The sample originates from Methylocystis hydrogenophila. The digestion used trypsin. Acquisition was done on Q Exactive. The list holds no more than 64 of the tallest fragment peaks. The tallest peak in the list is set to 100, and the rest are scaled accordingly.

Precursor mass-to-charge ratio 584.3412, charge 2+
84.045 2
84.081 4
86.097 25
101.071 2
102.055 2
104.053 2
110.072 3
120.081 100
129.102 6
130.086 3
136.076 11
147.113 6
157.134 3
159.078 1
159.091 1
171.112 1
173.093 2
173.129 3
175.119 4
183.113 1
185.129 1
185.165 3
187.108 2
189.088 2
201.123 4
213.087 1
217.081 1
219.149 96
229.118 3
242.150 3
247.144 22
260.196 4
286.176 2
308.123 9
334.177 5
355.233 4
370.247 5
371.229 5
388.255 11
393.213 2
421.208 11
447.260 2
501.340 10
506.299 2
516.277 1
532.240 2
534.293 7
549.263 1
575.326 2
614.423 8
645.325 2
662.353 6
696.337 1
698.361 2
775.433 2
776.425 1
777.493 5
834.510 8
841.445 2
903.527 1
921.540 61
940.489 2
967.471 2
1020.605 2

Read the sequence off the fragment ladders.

Precursor record: m/z 584.3412 | charge 2+ | neutral mass 1166.668 Da.

Stepping through the y ions from the C-terminus, beginning from water plus a proton (19.018):
y1 147.113: +128.095 = K
y2 260.196: +113.083 = L/I
y3 388.255: +128.059 = Q
y4 501.340: +113.085 = L/I
y5 614.423: +113.083 = L/I
y6 777.493: +163.070 = Y
y7 834.510: +57.017 = G
y8 921.540: +87.030 = S
y9 1020.605: +99.065 = V
Delta (MH+ - last y): 147.07 = F

b series from the N-terminal end, starting value H+ (1.007):
b2 247.144: +246.137 = a mass that would fit F + V
b3 334.177: +87.033 = S

Sequence matched: FVSGYLIQLK (theoretical mass 1166.670 Da). The masses do not tell L from I, so that choice is not read from the ladders.

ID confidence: confident
Peak annotations:
84.045 imm Q-NH3
84.081 imm K-NH3
86.097 imm L/I
101.071 imm Q
120.081 imm F
129.102 y1-H2O
130.086 y1-NH3
136.076 imm Y
147.113 y1
187.108 int VS
219.149 a2
242.150 int IQ
247.144 b2
260.196 y2
308.123 int SGY
334.177 b3
355.233 int LIQ
370.247 y3-H2O
371.229 y3-NH3
388.255 y3
421.208 int SGYL
447.260 int GYLI
501.340 y4
614.423 y5
777.493 y6
834.510 y7
903.527 y8-H2O
921.540 y8
1020.605 y9